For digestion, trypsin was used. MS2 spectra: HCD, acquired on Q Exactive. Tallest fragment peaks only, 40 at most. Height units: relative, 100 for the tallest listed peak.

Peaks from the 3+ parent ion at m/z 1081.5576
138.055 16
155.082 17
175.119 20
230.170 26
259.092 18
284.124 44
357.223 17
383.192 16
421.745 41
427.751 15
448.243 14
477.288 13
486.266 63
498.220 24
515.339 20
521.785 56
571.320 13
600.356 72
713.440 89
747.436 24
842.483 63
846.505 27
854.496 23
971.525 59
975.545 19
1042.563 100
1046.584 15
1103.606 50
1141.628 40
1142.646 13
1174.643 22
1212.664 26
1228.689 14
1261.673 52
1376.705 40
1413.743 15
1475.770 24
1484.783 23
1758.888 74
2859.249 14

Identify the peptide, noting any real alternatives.
1. (+229.16)-EAGLLEEAVAGSGAPGEVDSAGAEVTSALLSR - 0.99

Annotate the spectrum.
int. PG = 155.082, y1 = 175.119, cleaved tag = 230.170, int. EE = 259.092, int. PGE = 284.124, y3-H2O = 357.223, int. PGEV = 383.192, int. PGEVD = 498.220, b4 = 600.356, b5 = 713.440, y7 = 747.436, b6 = 842.483, y8 = 846.505, b7 = 971.525, y9 = 975.545, b8 = 1042.563, y10 = 1046.584, y11 = 1103.606, b9 = 1141.628, y12 = 1174.643, b10 = 1212.664, y13 = 1261.673, y14 = 1376.705, b13 = 1413.743, y15 = 1475.770, b14 = 1484.783, y18 = 1758.888

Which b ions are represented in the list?
b4, b5, b6, b7, b8, b9, b10, b13 and b14.